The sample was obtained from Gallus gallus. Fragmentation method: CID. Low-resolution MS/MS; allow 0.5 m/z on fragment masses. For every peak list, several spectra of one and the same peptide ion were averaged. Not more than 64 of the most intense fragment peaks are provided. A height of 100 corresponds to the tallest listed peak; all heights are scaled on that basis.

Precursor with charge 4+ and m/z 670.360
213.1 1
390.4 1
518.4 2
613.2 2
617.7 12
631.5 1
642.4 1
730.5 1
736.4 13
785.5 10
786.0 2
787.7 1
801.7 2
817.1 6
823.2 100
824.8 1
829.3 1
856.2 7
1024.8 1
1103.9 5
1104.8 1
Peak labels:
518.4 → y5
631.5 → y6
1103.9 → y20^2
785.5 → y21^3
823.2 → y22^3
856.2 → y23^3
736.4 → y13^2 or y20^3
Best candidate: IVLM(ox)PVHTDADIDKIQLEIQAGSR (90%)
Modifications: oxidation on M4
Monoisotopic mass: 2677.4109 Da
Backbone bonds with an ion: 6 of 23
Stretches of unproven order: P5-E18, Q20-R24